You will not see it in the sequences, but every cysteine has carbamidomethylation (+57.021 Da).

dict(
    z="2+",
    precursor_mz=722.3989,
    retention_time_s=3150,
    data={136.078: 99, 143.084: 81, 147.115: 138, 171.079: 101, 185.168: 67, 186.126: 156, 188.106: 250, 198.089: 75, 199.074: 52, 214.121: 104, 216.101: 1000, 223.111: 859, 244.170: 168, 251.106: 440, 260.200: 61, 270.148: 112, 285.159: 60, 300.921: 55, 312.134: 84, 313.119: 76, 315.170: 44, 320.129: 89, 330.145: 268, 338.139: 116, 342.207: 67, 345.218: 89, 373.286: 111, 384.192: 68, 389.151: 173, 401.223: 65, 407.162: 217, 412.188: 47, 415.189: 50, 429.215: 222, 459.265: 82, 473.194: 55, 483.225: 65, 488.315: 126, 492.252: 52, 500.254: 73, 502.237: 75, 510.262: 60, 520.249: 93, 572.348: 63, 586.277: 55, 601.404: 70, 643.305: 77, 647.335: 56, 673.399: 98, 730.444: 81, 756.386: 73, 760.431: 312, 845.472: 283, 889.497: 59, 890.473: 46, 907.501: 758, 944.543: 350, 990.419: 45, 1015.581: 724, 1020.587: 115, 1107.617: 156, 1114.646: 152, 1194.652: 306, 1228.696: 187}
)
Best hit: NTNVAVDEIDLIK
Probability: 99%
Modifications: none | Intensity explained: 48% | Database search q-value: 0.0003 | Protein: Large ribosomal subunit protein bL25 (ctc, A0A1D2L6R4) | Species: Brochothrix thermosphacta | Stretches of unproven order: N1-T2
Fragment annotation: y1 147.115; y2 260.200; y3 373.286; y4 488.315; y5 601.404; y6 730.444; y7 845.472; y8 944.543; y9 1015.581; y10 1114.646; y11 1228.696; b2 216.101; b3 330.145; b4 429.215; b5 500.254; b2-H2O 198.089; b2-NH3 199.074; b3-H2O 312.134; b3-NH3 313.119; b4-NH3 412.188; b5-NH3 483.225; a2 188.106; int(NV-CO) 186.126; int(NV) 214.121; int(NVA) 285.159; int(TNV) 315.170; int(IDL) 342.207; int(AVDE) 415.189; int(DEID) 473.194
Probably co-isolated: SYSSIFSTLNTPK/2 at m/z 722.88, with y2 244.170; b2 251.106; b3 338.139; y3 345.218; y4 459.265; y5 572.348; y6 673.399; y7 760.431; y8 907.501; y9 1020.587; y10 1107.617; y11 1194.652

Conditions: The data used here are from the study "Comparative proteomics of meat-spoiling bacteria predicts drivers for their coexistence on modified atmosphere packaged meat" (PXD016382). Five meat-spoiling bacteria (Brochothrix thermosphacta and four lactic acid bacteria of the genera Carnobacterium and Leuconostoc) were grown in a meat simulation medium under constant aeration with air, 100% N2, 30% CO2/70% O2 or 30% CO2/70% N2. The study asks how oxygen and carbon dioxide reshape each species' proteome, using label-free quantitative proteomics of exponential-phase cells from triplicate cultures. Recorded for this sample: material: bacterial cells; medium: meat simulation medium; time: exponential growth phase. The enzyme used for digestion was trypsin. Mass spectrometer Q Exactive HF-X, fragmentation HCD.